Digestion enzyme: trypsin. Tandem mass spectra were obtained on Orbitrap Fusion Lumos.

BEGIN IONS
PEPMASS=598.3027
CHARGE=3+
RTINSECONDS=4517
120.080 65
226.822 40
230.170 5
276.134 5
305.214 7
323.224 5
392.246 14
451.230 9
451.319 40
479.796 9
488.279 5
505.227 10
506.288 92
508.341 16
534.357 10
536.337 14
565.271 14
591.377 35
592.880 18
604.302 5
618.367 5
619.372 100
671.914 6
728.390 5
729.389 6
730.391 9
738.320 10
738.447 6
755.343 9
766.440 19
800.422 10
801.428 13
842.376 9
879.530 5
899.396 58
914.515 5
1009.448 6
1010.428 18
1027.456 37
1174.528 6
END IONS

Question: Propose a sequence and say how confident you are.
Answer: [TMTpro]-SNLFQGSW[Trp->Kynurenin]NFER
Conf.: fairly confident
Alternatives: none found

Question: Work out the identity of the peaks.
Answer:
  451.230 y3
  565.271 y4
  755.343 y5
  842.376 y6
  899.396 y7
  1027.456 y8
  1174.528 y9
  392.246 b1
  506.288 b2
  619.372 b3
  766.440 b4
  738.320 y5-NH3
  1009.448 y8-H2O
  1010.428 y8-NH3
  505.227 y8-H2O(2+)
  488.279 b2-H2O
  591.377 a3
  738.447 a4
  276.134 internal FQ
  120.080 immonium F
  305.214 tag ion

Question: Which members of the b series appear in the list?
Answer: b1, b2, b3 and b4.

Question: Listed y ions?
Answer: y3, y4, y5, y6, y7, y8 and y9.

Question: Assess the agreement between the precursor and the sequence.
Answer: Error in ppm: -0.1 (calculated m/z 598.3028).